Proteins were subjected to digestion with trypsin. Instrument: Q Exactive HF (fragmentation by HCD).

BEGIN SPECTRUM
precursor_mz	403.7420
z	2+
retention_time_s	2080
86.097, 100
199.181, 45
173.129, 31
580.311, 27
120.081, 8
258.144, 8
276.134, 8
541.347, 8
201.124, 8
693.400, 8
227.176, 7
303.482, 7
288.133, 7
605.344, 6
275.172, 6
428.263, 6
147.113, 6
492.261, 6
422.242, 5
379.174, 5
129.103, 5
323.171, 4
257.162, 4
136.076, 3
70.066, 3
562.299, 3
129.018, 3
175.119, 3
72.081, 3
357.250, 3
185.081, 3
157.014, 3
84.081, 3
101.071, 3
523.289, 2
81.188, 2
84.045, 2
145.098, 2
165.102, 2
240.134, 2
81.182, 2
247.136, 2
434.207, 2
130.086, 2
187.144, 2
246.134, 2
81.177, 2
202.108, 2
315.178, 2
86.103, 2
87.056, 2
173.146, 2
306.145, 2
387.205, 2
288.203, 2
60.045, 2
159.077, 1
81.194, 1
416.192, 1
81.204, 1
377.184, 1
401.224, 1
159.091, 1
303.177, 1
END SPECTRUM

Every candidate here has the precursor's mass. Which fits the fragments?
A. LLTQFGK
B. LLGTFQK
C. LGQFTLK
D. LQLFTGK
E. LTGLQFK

B: LLGTFQK. b and y ions matched in the spectrum: 5 for A, 7 for B, 2 for C, 2 for D and 3 for E.

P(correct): 99%
Peak identities:
imm Q-NH3: 84.045
imm K-NH3: 84.081
imm L/I: 86.097
imm Q: 101.071
imm F: 120.081
y1-H2O: 129.103
y1-NH3: 130.086
y1: 147.113
internal GT: 159.077
a2: 199.181
b2: 227.176
y2-H2O: 257.162
y2-NH3: 258.144
y2: 275.172
internal FQ: 276.134
internal GTF-H2O: 288.133
internal GTF: 306.145
internal TFQ: 377.184
y3: 422.242
internal GTFQ: 434.207
y4: 523.289
y5-H2O: 562.299
y5: 580.311
y6: 693.400